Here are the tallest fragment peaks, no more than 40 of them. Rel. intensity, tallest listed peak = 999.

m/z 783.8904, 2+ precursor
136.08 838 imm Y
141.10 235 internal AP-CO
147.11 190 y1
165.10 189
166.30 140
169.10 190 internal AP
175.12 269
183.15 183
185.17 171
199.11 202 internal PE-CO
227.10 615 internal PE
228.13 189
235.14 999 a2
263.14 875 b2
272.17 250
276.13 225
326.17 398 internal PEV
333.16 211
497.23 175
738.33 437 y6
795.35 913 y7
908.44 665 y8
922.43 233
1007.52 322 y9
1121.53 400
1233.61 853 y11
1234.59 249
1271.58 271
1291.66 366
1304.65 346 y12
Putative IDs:
1. YVAPEVLGPESYDK - 99%
Modifications: none
Molecular formula: C72H107N15O24
Monoisotopic mass: 1565.7613 Da
Backbone bonds with an ion: 7 of 13
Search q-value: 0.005
Measured neutral mass: 1565.766 Da

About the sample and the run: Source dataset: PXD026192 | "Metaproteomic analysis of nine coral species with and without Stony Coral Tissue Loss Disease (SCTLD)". Proteins were cut into peptides with trypsin. Which instrument? Orbitrap Fusion Lumos.